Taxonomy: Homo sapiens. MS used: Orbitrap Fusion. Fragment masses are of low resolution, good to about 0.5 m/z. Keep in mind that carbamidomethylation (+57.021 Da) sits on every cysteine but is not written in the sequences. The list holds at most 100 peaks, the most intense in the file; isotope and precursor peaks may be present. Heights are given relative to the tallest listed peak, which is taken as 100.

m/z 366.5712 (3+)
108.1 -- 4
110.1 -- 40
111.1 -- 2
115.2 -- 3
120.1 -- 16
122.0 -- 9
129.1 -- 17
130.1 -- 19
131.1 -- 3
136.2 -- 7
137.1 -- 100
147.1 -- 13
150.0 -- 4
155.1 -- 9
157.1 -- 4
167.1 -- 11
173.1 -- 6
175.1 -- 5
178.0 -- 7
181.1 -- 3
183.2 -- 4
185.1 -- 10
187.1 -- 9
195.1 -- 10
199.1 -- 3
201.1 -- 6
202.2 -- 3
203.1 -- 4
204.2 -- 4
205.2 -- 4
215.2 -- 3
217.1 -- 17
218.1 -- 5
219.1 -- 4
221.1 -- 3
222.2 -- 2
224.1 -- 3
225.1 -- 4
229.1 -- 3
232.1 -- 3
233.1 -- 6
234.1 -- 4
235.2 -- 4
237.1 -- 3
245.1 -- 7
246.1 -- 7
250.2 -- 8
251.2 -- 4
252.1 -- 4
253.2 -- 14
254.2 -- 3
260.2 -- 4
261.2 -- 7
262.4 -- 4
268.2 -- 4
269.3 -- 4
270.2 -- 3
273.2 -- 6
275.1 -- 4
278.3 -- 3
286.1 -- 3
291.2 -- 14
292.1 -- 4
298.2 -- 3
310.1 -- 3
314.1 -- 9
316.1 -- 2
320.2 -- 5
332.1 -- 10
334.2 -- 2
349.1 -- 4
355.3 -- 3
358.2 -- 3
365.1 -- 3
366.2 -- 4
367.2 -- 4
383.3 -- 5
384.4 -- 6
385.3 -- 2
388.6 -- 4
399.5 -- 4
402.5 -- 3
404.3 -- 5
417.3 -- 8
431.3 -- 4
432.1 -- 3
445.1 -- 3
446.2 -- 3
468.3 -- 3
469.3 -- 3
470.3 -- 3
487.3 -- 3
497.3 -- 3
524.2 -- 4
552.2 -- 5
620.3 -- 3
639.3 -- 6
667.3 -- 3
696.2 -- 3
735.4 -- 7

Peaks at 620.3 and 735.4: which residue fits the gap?
The distance between the peaks is 115.1, which fits the residue mass of aspartate (D), 115.0.

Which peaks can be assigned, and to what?
y1-H2O: 137.1
y1: 155.1
b2: 250.2
y2: 291.2
y5: 620.3
y6: 735.4

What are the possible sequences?
LK[Label:13C(6)15N(2)]IDSEIK[Label:13C(6)15N(2)]K[Label:13C(6)15N(2)]
Confidence: highly likely
Other candidates: none in contention

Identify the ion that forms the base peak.
It is y1-H2O at m/z 137.1: the last residue (K), charge 1+ after loss of water.